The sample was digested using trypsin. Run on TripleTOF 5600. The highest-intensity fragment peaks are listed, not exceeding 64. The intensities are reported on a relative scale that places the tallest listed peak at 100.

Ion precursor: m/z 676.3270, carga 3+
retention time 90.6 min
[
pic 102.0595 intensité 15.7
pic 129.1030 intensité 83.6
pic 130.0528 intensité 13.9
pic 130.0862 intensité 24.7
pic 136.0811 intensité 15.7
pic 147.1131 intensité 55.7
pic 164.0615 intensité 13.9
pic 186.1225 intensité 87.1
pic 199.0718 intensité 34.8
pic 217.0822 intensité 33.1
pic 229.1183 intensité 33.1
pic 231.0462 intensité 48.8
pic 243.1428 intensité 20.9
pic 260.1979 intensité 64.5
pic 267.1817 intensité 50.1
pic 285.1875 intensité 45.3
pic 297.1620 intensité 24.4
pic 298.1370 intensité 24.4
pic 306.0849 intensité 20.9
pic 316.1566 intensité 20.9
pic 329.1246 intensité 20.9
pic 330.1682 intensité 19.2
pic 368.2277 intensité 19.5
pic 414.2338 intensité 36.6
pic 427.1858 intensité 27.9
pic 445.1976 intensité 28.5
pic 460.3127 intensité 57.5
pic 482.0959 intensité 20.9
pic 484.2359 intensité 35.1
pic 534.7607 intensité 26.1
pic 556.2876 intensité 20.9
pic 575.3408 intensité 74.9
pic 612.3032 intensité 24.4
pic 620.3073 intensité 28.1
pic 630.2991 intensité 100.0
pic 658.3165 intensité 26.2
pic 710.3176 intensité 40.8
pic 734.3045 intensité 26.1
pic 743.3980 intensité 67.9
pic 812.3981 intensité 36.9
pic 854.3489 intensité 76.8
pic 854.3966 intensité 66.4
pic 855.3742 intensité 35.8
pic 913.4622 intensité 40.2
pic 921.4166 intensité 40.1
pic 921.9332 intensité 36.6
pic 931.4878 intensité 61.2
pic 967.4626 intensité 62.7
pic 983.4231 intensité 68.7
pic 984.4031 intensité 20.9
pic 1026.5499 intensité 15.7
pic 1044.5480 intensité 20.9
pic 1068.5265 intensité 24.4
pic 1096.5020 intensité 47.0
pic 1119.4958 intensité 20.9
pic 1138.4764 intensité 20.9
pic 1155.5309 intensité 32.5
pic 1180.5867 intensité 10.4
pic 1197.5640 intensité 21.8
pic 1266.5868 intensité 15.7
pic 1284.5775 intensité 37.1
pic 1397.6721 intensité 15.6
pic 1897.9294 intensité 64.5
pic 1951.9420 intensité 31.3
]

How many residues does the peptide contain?
It contains 16 residues.

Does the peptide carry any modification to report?
Yep: glutathionylation on C11.

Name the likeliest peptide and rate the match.
GKVESELSTIC[+305.0682]DSILK [90%]

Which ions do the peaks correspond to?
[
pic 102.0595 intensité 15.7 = unknown
pic 129.1030 intensité 83.6 = y1-18
pic 130.0528 intensité 13.9 = unknown
pic 130.0862 intensité 24.7 = y1-17
pic 136.0811 intensité 15.7 = unknown
pic 147.1131 intensité 55.7 = y1
pic 164.0615 intensité 13.9 = unknown
pic 186.1225 intensité 87.1 = b2
pic 199.0718 intensité 34.8 = internal ES-18
pic 217.0822 intensité 33.1 = internal ES
pic 229.1183 intensité 33.1 = internal VE
pic 231.0462 intensité 48.8 = unknown
pic 243.1428 intensité 20.9 = unknown
pic 260.1979 intensité 64.5 = y2
pic 267.1817 intensité 50.1 = b3-18
pic 285.1875 intensité 45.3 = b3
pic 297.1620 intensité 24.4 = unknown
pic 298.1370 intensité 24.4 = unknown
pic 306.0849 intensité 20.9 = unknown
pic 316.1566 intensité 20.9 = unknown
pic 329.1246 intensité 20.9 = unknown
pic 330.1682 intensité 19.2 = internal SEL
pic 368.2277 intensité 19.5 = unknown
pic 414.2338 intensité 36.6 = b4
pic 427.1858 intensité 27.9 = unknown
pic 445.1976 intensité 28.5 = unknown
pic 460.3127 intensité 57.5 = y4
pic 482.0959 intensité 20.9 = unknown
pic 484.2359 intensité 35.1 = b5-17
pic 534.7607 intensité 26.1 = unknown
pic 556.2876 intensité 20.9 = unknown
pic 575.3408 intensité 74.9 = y5
pic 612.3032 intensité 24.4 = b6-18
pic 620.3073 intensité 28.1 = unknown
pic 630.2991 intensité 100.0 = b6
pic 658.3165 intensité 26.2 = unknown
pic 710.3176 intensité 40.8 = unknown
pic 734.3045 intensité 26.1 = unknown
pic 743.3980 intensité 67.9 = b7
pic 812.3981 intensité 36.9 = unknown
pic 854.3489 intensité 76.8 = unknown
pic 854.3966 intensité 66.4 = unknown
pic 855.3742 intensité 35.8 = unknown
pic 913.4622 intensité 40.2 = b9-18
pic 921.4166 intensité 40.1 = y14^2+
pic 921.9332 intensité 36.6 = unknown
pic 931.4878 intensité 61.2 = b9
pic 967.4626 intensité 62.7 = unknown
pic 983.4231 intensité 68.7 = y6
pic 984.4031 intensité 20.9 = unknown
pic 1026.5499 intensité 15.7 = b10-18
pic 1044.5480 intensité 20.9 = b10
pic 1068.5265 intensité 24.4 = unknown
pic 1096.5020 intensité 47.0 = y7
pic 1119.4958 intensité 20.9 = unknown
pic 1138.4764 intensité 20.9 = unknown
pic 1155.5309 intensité 32.5 = unknown
pic 1180.5867 intensité 10.4 = unknown
pic 1197.5640 intensité 21.8 = y8
pic 1266.5868 intensité 15.7 = y9-18
pic 1284.5775 intensité 37.1 = y9
pic 1397.6721 intensité 15.6 = y10
pic 1897.9294 intensité 64.5 = unknown
pic 1951.9420 intensité 31.3 = y15-18
]

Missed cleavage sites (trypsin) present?
Missed after K2; count 1.

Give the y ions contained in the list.
y1, y2, y4, y5, y6, y7, y8, y9, y10 and y14.

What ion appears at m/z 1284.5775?
m/z 1284.5775 is y9: the last 9 residues (STICDSILK), charge 1+.